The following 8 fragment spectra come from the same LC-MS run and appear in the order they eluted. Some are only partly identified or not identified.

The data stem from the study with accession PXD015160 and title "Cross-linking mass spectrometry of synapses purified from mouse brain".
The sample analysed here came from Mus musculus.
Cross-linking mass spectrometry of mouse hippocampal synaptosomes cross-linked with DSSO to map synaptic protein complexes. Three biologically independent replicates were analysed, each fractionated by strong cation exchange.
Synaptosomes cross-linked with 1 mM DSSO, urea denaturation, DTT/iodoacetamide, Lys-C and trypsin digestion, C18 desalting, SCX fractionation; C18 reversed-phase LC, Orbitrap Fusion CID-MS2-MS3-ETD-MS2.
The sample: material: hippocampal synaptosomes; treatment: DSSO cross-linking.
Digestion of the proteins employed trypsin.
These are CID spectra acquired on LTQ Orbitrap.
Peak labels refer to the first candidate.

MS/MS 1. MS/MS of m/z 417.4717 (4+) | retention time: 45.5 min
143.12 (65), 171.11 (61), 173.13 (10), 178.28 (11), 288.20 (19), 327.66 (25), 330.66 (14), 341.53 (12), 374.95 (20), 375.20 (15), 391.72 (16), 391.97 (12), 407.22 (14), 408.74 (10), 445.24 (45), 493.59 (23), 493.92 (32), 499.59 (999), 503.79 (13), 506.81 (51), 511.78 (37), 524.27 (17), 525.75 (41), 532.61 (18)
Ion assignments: y12^3 at 407.22 | y13^3 at 445.24 | y14^3 at 499.59 | y14^4 at 374.95 | y15^3 at 532.61 | b2 at 171.11 | a2 at 143.12 | y14^4 13C at 375.20
Best hit: AVYNGHQLGGVTVHSK, probability 0.85; else something unlisted, probability 0.15
Bonds covered: 4 of 15
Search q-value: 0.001
Source protein: Patched domain-containing protein 1 (ptchd1, Q14B62)
Protein's organism: Mus musculus
Neutral mass: 1665.858 Da

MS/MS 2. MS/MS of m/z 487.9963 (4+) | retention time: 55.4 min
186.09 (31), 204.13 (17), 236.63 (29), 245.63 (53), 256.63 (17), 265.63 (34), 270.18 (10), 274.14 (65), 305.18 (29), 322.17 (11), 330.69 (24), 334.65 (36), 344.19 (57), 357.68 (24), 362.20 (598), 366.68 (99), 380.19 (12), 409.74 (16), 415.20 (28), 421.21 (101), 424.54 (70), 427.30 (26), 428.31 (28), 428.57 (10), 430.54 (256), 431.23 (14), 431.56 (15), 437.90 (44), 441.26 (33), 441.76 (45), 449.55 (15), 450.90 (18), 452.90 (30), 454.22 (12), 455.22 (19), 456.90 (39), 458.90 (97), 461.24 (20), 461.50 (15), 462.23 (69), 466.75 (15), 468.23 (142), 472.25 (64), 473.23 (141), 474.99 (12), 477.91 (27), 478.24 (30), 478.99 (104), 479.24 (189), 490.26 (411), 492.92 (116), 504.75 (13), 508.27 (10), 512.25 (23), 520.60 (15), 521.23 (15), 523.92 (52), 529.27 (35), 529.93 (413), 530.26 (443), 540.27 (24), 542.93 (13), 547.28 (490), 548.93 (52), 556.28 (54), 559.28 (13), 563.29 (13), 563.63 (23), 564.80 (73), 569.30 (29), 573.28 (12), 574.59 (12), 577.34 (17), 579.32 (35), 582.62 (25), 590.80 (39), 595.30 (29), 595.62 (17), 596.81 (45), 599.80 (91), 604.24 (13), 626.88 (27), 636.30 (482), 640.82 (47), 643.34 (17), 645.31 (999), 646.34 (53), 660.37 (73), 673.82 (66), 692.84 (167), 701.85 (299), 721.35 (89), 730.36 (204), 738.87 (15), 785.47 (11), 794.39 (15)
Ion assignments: y2 at 204.13 | y3 at 305.18 | y4 at 362.20 | y5 at 490.26 | y5^2 at 245.63 | y6 at 547.28 | y6^2 at 274.14 | y7 at 660.37 | y7^2 at 330.69 | y11^2 at 573.28 | y16^3 at 569.30 | b11^2 at 645.31 | b11^3 at 430.54 | b12^2 at 701.85 | b12^3 at 468.23 | b13^2 at 730.36 | b14^2 at 794.39 | b14^3 at 529.93 | b15^3 at 548.93 | b16^3 at 582.62 | y4-H2O at 344.19 | y5-H2O at 472.25 | y5-NH3 at 473.23 | y5-H2O^2 at 236.63 | y6-H2O at 529.27 | y6-NH3 at 530.26 | y6-NH3^2 at 265.63 | y7-NH3 at 643.34 | y7-NH3^2 at 322.17 | b10-H2O^2 at 556.28 | b11-H2O^2 at 636.30 | b12-H2O^2 at 692.84 | b13-H2O^2 at 721.35 | internal GQ at 186.09
Best hit: ENPGLRHPEVC[Carbamidomethyl]LGQGTGK, probability 0.90
Bonds covered: 8 of 17
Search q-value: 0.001
Source protein: Microtubule-associated tumor suppressor candidate 2 homolog (Mtus2, Q3UHD3)
Protein's organism: Mus musculus
Neutral mass: 1947.956 Da

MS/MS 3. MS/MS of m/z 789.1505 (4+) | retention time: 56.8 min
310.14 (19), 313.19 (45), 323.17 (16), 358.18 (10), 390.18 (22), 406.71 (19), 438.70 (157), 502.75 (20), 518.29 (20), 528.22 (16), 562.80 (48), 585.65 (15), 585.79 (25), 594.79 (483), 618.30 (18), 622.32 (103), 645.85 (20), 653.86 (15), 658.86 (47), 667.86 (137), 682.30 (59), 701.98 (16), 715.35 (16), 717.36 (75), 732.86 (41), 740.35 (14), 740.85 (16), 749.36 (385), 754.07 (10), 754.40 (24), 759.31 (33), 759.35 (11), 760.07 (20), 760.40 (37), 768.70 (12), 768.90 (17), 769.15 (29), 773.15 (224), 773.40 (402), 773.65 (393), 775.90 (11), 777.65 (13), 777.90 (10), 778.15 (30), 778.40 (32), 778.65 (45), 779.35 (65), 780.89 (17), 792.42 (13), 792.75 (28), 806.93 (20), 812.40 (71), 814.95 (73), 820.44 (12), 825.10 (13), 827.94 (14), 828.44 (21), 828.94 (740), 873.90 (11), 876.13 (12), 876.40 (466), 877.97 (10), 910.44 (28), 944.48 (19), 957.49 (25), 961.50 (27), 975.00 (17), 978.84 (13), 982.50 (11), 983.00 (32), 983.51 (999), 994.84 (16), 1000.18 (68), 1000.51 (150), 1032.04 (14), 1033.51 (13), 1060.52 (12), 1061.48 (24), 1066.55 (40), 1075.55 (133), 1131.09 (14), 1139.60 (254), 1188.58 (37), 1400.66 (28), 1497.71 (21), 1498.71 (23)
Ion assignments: y4 at 528.22 | y6 at 682.30 | y7 at 779.35 | y7^2 at 390.18 | y8 at 876.40 | y8^2 at 438.70 | y9^2 at 502.75 | y11 at 1188.58 | y11^2 at 594.79 | y13 at 1400.66 | y14 at 1497.71 | y14^2 at 749.36 | y17^2 at 910.44 | b10^2 at 518.29 | b13^2 at 667.86 | b16^2 at 828.94 | b19^2 at 983.51 | b20^2 at 1032.04 | b21^2 at 1075.55 | b22^2 at 1139.60 | b22^3 at 760.07 | b23^3 at 792.42 | b26^3 at 876.13 | b28^3 at 957.49 | b29^3 at 1000.18 | y6-CH4SO at 618.30 | y7-CH4SO at 715.35 | y7-CH4SO^2 at 358.18 | y8-CH4SO at 812.40 | y8-CH4SO^2 at 406.71 | y11-CH4SO^2 at 562.80 | y11-H2O^2 at 585.79 | y14-CH4SO^2 at 717.36 | y14-H2O^2 at 740.35 | b8-NH3 at 820.44 | b13-H2O^2 at 658.86 | b19-NH3^2 at 975.00 | b21-H2O^2 at 1066.55 | b22-NH3^2 at 1131.09 | precursor-CH4SO^4 at 773.15 | internal PPD at 310.14 | internal PSK at 313.19 | internal PPQ at 323.17 | internal PTTPPQ at 622.32 | y14-H2O^2 13C at 740.85 | b22^3 13C at 760.40 | precursor-CH4SO^4 13C at 773.40 | precursor-CH4SO^4 13C2 at 773.65 | b23^3 13C at 792.75 | b29^3 13C at 1000.51 | y14 13C at 1498.71
Best hit: GRRPTTPAPTPTTPPQPPDPSKPPPGPM[Oxidation]QH, probability 0.90
Bonds covered: 13 of 29
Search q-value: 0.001
Source protein: E3 ubiquitin-protein ligase PPP1R11 (Ppp1r11, A5A4Y9)
Protein's organism: Mus musculus
Neutral mass: 3152.573 Da

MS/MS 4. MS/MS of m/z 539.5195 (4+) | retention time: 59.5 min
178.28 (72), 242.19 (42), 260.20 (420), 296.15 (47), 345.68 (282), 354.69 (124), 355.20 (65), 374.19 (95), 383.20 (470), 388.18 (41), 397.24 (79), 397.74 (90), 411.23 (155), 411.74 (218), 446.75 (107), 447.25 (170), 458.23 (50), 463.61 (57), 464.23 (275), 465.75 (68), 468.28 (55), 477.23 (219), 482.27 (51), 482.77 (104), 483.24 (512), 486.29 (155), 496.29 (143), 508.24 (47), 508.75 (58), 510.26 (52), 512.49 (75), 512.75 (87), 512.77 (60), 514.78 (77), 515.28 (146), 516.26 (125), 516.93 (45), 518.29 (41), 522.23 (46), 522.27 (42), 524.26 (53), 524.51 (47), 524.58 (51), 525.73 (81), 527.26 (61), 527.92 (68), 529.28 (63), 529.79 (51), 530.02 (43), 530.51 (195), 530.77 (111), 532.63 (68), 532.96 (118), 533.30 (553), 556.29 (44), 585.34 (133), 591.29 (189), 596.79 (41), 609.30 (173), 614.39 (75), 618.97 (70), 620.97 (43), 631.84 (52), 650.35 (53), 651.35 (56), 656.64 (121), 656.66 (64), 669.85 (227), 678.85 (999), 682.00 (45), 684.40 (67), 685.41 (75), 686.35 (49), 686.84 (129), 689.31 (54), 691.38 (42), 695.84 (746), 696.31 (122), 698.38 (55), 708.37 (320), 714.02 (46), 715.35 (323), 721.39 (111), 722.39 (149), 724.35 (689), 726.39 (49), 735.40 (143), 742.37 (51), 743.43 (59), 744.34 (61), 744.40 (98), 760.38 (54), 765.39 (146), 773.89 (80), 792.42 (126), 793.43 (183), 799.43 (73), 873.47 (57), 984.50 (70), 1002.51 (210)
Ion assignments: y2 at 260.20 | y10^2 at 596.79 | y12^2 at 695.84 | y12^3 at 464.23 | y13^2 at 724.35 | y13^3 at 483.24 | y14^2 at 773.89 | y14^3 at 516.26 | b4 at 522.27 | b5 at 609.30 | b6 at 708.37 | b6^2 at 354.69 | b7 at 765.39 | b7^2 at 383.20 | y2-H2O at 242.19 | y12-H2O^2 at 686.84 | y13-H2O^2 at 715.35 | b5-H2O at 591.29 | b5-H2O^2 at 296.15 | b6-H2O^2 at 345.68 | b7-H2O^2 at 374.19 | internal VGPT at 355.20
Best hit: RTYTSVGPTYSTAVHNC[Carbamidomethyl]LK, probability 0.90
Bonds covered: 6 of 18
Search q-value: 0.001
Source protein: Dual specificity calcium/calmodulin-dependent 3',5'-cyclic nucleotide phosphodiesterase 1B (Pde1b, Q01065)
Protein's organism: Mus musculus
Neutral mass: 2154.049 Da

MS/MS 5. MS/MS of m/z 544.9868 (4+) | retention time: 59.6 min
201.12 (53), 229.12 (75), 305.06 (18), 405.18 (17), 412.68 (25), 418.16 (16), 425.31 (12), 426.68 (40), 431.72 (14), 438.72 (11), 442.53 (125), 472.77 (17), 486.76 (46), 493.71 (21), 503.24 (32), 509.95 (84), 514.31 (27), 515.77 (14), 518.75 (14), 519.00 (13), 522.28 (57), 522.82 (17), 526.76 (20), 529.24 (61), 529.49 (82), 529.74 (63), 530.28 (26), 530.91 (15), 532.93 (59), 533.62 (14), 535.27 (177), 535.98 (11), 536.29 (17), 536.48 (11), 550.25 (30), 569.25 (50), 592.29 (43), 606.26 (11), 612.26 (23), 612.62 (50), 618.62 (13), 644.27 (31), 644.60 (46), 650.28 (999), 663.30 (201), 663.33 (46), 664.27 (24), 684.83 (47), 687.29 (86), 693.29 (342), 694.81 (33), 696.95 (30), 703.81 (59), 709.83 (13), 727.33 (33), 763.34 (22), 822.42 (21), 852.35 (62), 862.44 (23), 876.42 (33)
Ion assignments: y4 at 503.24 | y7^2 at 493.71 | y8^2 at 550.25 | y10^2 at 663.30 | y10^3 at 442.53 | y12^2 at 727.33 | y13^3 at 530.91 | y14^3 at 569.25 | y15^3 at 612.26 | y16^3 at 650.28 | y17^3 at 693.29 | b2 at 229.12 | b8 at 852.35 | b8^2 at 426.68 | y9-NH3^2 at 606.26 | b8-NH3^2 at 418.16 | a2 at 201.12
Best hit: VENEDHGAPELWC[Carbamidomethyl]HPAC[Carbamidomethyl]R, probability 0.99
Bonds covered: 10 of 17
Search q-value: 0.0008
Source protein: F-box only protein 42 (Fbxo42, Q6PDJ6)
Protein's organism: Mus musculus
Neutral mass: 2175.918 Da

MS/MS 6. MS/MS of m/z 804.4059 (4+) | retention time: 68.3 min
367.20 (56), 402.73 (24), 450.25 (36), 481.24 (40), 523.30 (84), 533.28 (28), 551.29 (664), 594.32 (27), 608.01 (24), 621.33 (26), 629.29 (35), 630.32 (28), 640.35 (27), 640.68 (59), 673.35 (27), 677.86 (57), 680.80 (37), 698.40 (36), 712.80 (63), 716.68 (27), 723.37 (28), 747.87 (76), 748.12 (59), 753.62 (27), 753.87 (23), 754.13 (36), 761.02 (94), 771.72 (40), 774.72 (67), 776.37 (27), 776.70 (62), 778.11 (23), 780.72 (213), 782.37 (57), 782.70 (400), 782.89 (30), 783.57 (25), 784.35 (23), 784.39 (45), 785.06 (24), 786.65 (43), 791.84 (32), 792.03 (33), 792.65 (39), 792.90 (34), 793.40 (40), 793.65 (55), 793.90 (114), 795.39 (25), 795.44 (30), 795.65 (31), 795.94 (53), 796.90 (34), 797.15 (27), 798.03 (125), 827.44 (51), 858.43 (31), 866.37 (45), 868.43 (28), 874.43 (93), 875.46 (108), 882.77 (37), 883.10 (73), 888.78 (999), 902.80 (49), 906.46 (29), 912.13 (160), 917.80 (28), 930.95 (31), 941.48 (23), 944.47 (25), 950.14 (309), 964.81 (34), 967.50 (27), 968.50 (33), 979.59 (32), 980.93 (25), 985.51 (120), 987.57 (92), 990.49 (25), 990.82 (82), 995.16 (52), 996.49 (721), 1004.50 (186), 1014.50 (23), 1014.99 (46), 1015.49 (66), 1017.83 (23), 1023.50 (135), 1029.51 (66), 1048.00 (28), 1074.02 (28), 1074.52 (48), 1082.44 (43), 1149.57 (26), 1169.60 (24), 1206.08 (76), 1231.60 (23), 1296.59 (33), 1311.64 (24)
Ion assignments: y3 at 367.20 | y4 at 481.24 | y5 at 594.32 | y8 at 875.46 | y12 at 1296.59 | y17^2 at 930.95 | y19^2 at 1014.99 | y23^2 at 1206.08 | y25^3 at 888.78 | y28^3 at 996.49 | y29^4 at 786.65 | b5 at 551.29 | b7^2 at 402.73 | b13^2 at 677.86 | b18^3 at 640.35 | b22^3 at 780.72 | b25^3 at 874.43 | b26^3 at 912.13 | b27^3 at 950.14 | b28^3 at 1004.50 | b29^3 at 1023.50 | y8-NH3 at 858.43 | b5-H2O at 533.28 | b11-NH3 at 1169.60 | a5 at 523.30 | b18^3 13C at 640.68 | y19^2 13C at 1015.49
Best hit: ARPPEPRPPSTPAPPVRDSC[Carbamidomethyl]SSPPSLNYGK, probability 0.90
Bonds covered: 13 of 29
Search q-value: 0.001
Source protein: Protein Shroom2 (Shroom2, A2ALU4)
Protein's organism: Mus musculus
Neutral mass: 3213.594 Da

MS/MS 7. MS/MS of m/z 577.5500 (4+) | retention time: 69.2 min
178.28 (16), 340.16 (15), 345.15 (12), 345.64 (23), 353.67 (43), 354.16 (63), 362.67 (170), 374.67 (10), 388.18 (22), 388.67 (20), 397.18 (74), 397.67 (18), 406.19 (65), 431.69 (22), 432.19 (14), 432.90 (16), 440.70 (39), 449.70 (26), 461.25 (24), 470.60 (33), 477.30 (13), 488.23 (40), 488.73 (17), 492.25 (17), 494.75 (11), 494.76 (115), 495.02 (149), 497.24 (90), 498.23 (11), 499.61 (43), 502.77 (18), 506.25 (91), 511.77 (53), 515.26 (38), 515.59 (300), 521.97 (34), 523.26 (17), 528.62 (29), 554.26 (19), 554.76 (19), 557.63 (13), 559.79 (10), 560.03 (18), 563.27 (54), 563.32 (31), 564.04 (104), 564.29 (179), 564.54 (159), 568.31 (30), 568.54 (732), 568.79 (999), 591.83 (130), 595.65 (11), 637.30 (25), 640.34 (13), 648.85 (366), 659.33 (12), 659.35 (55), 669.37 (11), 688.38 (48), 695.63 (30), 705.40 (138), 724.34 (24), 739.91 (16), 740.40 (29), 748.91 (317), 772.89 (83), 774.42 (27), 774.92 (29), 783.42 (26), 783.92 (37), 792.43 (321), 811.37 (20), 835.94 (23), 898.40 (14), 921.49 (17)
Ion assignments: y8^2 at 477.30 | y10^2 at 563.32 | y11^2 at 591.83 | y12^2 at 648.85 | y12^3 at 432.90 | y13^2 at 705.40 | y13^3 at 470.60 | y14^2 at 748.91 | y14^3 at 499.61 | y15^2 at 792.43 | y15^3 at 528.62 | y16^2 at 835.94 | y16^3 at 557.63 | y17^3 at 595.65 | b5 at 523.26 | b6 at 637.30 | b7 at 724.34 | b7^2 at 362.67 | b8 at 811.37 | b8^2 at 406.19 | b9 at 898.40 | b9^2 at 449.70 | b10^2 at 506.25 | b11^2 at 563.27 | y12-NH3^2 at 640.34 | y14-H2O^2 at 739.91 | y14-NH3^2 at 740.40 | y15-H2O^2 at 783.42 | y15-NH3^2 at 783.92 | b7-H2O^2 at 353.67 | b7-NH3^2 at 354.16 | b8-H2O^2 at 397.18 | b8-NH3^2 at 397.67 | b9-H2O^2 at 440.70 | b10-H2O^2 at 497.24 | b11-H2O^2 at 554.26 | b11-NH3^2 at 554.76
Best hit: SHLGQNSSSLNGGDVINLRPNK, probability 0.90
Bonds covered: 9 of 21
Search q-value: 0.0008
Source protein: Ras-related protein Rab-23 (Rab23, P35288)
Protein's organism: Mus musculus
Neutral mass: 2306.171 Da

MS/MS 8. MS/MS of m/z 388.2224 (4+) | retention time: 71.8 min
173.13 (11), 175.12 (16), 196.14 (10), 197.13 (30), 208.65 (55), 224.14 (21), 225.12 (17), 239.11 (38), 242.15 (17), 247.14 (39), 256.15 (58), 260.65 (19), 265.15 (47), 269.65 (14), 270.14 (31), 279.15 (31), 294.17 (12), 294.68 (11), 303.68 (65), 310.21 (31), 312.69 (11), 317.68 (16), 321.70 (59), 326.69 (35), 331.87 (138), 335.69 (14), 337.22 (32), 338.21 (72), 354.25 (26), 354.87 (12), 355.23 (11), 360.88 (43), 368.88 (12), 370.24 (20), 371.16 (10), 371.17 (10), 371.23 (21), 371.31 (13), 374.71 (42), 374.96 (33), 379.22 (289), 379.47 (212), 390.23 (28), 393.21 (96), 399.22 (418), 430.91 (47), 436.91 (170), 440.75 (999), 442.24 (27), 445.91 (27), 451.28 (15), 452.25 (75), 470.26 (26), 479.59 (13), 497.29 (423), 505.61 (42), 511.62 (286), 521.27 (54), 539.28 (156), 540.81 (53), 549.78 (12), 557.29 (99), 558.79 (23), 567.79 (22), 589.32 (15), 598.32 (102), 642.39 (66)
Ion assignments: none
Best hit: no confident match
Neutral mass: 1548.860 Da